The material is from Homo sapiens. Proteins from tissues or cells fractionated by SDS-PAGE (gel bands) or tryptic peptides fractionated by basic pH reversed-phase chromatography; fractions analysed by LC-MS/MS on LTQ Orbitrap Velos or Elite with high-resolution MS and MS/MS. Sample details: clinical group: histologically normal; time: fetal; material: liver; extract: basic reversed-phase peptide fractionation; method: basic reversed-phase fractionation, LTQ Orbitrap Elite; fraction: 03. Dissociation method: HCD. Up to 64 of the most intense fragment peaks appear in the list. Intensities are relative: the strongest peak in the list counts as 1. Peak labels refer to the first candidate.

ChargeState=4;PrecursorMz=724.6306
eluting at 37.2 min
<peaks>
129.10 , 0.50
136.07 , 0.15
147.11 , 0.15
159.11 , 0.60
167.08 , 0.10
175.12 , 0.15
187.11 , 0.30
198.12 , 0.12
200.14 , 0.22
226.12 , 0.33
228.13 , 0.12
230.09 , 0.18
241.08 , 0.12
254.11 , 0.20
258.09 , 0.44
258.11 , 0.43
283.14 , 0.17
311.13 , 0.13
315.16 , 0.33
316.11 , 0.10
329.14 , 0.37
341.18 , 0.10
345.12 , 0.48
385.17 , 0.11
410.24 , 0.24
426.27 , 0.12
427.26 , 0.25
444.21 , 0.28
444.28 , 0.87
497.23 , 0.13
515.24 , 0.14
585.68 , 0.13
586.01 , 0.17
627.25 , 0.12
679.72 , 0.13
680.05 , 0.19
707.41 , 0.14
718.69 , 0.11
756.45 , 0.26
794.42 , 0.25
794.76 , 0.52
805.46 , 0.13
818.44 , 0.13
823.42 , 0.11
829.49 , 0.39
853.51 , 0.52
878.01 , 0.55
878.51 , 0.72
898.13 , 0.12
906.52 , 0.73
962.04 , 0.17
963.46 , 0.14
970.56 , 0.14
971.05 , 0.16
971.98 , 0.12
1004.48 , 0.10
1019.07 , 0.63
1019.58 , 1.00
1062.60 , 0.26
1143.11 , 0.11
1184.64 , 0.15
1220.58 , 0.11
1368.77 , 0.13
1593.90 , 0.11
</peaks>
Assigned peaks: 147.11 -> y1 +K, 444.28 -> y4 +PSL, 756.45 -> y7 +PSK, 853.51 -> y8 +P, 427.26 -> y8(2+), 829.49 -> y16(2+), 878.01 -> y17(2+) +P, 585.68 -> y17(3+), 906.52 -> y18(2+) +G, 1019.07 -> y20(2+) +PQ, 679.72 -> y20(3+), 1062.60 -> y21(2+) +S, 794.42 -> y23(3+) +PC[Carbamidomethyl], 187.11 -> b2 +SV, 315.16 -> b3 +Q, 444.21 -> b4 +E, 515.24 -> b5 +A, 129.10 -> y1-H2O, 426.27 -> y4-H2O, 962.04 -> y19-NH3(2+), 497.23 -> b5-H2O, 159.11 -> a2, 198.12 -> PQ-CO internal, 200.14 -> VQ-CO internal, 226.12 -> PQ internal, 228.13 -> VQ internal, 230.09 -> PC[Carbamidomethyl]-CO internal, 258.09 -> PC[Carbamidomethyl] internal, 258.11 -> QE internal, 283.14 -> PQG internal, 311.13 -> QEA-H2O internal, 329.14 -> QEA internal, 345.12 -> PC[Carbamidomethyl]S internal, 410.24 -> PPSK internal, 627.25 -> PC[Carbamidomethyl]SPQG internal, 586.01 -> y17(3+) iso1, 680.05 -> y20(3+) iso1, 794.76 -> y23(3+) iso1, 878.51 -> y17(2+) iso1, 1019.58 -> y20(2+) iso1
Putative peptide: SVQEAPC[Carbamidomethyl]SPQGPPAQRPALAPPSKPSLK
Estimated confidence: very high
Mass error: -4.8 ppm | Neutral mass: 2894.493 Da